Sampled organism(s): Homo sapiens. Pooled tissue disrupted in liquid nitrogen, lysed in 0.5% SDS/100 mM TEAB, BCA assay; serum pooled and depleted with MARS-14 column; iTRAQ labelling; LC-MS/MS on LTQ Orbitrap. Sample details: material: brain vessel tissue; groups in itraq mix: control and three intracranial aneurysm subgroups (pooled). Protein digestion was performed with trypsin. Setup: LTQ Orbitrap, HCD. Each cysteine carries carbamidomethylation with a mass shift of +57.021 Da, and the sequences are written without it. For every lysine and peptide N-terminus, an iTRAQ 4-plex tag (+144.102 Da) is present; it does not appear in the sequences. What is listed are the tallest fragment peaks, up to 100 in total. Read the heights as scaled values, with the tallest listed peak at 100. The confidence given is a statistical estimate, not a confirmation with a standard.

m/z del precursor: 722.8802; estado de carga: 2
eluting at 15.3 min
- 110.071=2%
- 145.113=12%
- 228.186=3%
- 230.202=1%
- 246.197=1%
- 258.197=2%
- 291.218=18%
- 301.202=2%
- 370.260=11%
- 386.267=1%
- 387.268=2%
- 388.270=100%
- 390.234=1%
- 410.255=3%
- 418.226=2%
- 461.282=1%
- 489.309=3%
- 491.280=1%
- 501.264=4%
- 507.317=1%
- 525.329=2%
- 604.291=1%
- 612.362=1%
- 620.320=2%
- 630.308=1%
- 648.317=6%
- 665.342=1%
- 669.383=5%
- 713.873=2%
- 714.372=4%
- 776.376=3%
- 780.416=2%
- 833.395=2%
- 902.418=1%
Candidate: LCTEQGSHPK
P(correct): 0.99
Competing matches: none in contention
Modifications: only the fixed ones | Elemental formula: C55[13C]6H101N17[15N]2O19S | Error: +5.2 ppm | Bond coverage: 8 of 9 | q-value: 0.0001 | Order not shown by the fragments: T3-E4
What each peak is:
- imm(H), 110.071
- a1, 230.202
- b1, 258.197
- y1, 291.218
- y2-H2O, 370.260
- y2, 388.270
- a2, 390.234
- b2, 418.226
- a3, 491.280
- b3-H2O, 501.264
- y3-H2O, 507.317
- y3, 525.329
- y4, 612.362
- a4, 620.320
- b4-H2O, 630.308
- b4, 648.317
- y5, 669.383
- precursor-H2O++, 713.873
- precursor-NH3++, 714.372
- b5, 776.376
- y6-NH3, 780.416
- b6, 833.395
- b7-H2O, 902.418